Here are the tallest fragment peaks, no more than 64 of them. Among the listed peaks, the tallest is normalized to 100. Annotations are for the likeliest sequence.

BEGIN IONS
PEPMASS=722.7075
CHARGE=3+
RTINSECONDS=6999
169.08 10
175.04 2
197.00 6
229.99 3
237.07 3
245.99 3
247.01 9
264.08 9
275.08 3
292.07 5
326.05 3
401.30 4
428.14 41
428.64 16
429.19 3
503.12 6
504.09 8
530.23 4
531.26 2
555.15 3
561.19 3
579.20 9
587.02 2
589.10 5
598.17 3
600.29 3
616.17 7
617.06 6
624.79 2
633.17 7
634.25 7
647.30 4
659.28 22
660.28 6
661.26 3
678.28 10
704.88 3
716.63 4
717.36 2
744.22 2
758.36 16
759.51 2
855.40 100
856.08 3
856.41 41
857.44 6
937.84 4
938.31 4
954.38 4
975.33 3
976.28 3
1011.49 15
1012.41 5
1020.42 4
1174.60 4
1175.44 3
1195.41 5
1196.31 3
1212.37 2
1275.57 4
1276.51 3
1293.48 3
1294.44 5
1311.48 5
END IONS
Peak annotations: 175.04 is y1; 401.30 is y3; 530.23 is y4; 659.28 is y5; 758.36 is y6; 855.40 is y7; 428.14 is y7^2; 1011.49 is y9; 1174.60 is y10; 1275.57 is y11; 937.84 is y17^2; 292.07 is b2; 1311.48 is b12; 704.88 is b13^2; 275.08 is b2-17; 503.12 is b5-18; 504.09 is b5-17; 616.17 is b6-18; 975.33 is b9-17; 1195.41 is b11-17; 264.08 is a2; 579.20 is y10-17^2 or y10-18^2; 660.28 is y5 iso1; 759.51 is y6 iso1; 1012.41 is y9 iso1; 1175.44 is y10 iso1; 1196.31 is b11-17 iso1; 1276.51 is y11 iso1
Candidates:
- QYGGDIKETYGVPVEEILR (near certain)
Mods: none; Elemental formula: C97H152N24O32; Monoisotopic mass: 2165.1004 Da; Backbone bonds with an ion: 10 of 18; Neutral mass: 2165.101 Da; Residues whose order the peaks leave open: Q1-Y2, G3-E8, G11-V12

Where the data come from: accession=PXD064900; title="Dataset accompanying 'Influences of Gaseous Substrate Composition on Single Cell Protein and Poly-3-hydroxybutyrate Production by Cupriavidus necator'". Species: Cupriavidus necator H16. The sample: strain: H16 (ATCC 17699); material: cell pellet; medium: defined minimal medium DSM 55 modified. The protease used was trypsin. Acquisition instrument: Orbitrap Fusion Lumos. Fragments were measured at unit resolution, so match them within 0.5 m/z.